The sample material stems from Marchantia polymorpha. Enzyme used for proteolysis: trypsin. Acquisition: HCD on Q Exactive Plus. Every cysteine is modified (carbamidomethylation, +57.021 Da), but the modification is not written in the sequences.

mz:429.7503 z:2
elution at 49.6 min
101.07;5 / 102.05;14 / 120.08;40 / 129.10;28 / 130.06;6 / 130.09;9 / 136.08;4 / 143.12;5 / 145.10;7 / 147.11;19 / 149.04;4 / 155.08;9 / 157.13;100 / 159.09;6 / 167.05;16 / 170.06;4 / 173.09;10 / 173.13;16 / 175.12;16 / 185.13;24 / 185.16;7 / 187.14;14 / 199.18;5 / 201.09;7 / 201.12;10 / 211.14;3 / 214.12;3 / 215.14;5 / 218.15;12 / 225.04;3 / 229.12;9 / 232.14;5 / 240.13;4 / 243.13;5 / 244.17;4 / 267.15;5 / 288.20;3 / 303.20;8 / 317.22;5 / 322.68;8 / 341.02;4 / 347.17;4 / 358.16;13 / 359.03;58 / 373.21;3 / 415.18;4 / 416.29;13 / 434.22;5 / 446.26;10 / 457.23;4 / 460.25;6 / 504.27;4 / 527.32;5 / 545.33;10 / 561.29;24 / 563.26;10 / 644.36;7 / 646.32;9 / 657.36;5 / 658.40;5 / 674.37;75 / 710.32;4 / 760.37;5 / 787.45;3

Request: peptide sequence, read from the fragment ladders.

Precursor m/z 429.7503 at 2+ works out to 857.486 Da neutral mass.

Take water plus a proton (19.018) as the start and read the y series from the C-terminus:
y1 147.11: +128.09 = K
y2 218.15: +71.04 = A
y3 317.22: +99.07 = V
y4 446.26: +129.04 = E
y5 561.29: +115.03 = D
y6 674.37: +113.08 = L/I
y7 787.45: +113.08 = L/I
Last y -> MH+ (whole peptide): 71.04 = A

Match = AILDEVAK, mass (calc.) = 857.486 Da. The steps do not tell L from I, so the letters chosen there are not shown by the ladders.

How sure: very high
Peak assignments:
ion	m/z
imm(E)	102.05
y1-18	129.10
y1-17	130.09
y1	147.11
a2	157.13
b2	185.13
y2-17	201.12
y2	218.15
y3	317.22
int LDE	358.16
int DEVA	415.18
y4	446.26
int LDEV	457.23
y5	561.29
y6	674.37
y7	787.45